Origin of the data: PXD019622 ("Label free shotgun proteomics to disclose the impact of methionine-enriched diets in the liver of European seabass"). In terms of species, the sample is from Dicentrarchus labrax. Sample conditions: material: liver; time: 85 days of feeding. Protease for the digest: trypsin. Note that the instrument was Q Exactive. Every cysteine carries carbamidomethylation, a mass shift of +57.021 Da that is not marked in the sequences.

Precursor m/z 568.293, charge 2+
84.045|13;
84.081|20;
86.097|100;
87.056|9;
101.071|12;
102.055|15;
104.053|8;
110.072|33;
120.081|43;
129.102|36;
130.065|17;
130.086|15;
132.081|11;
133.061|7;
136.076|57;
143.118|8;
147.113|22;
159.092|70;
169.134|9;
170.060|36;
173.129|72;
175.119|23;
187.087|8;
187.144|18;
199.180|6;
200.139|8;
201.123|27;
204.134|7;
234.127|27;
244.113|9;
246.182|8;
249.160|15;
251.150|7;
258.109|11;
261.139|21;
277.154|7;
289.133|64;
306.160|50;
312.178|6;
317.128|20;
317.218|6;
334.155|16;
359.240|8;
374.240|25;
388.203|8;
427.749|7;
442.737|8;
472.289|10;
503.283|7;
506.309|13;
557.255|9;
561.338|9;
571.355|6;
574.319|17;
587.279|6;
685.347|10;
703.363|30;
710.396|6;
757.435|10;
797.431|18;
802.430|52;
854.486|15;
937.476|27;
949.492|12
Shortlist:
#1 WFVEAEGAVK, probability 0.99
Molecular formula: C54H78N12O15 | Share of listed intensity explained: 37% | Backbone bonds with an ion: 9 of 9 | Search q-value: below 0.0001 | Source protein: acetyl-CoA carboxylase (acaca, A0A8C4HG19) | Species: Dicentrarchus labrax
Peak annotations:
159.09: W immonium
802.43: y8
306.16: a2
120.08: F immonium
129.10: y1-H2O
703.36: y7
374.24: y4
147.11: y1
84.08: K-NH3 immonium
574.32: y6
334.16: b2
102.06: E immonium
130.09: y1-NH3
84.05: E-H2O immonium
949.49: y9
258.11: int AEG
685.35: y7-H2O
246.18: y2
503.28: y5
317.22: y3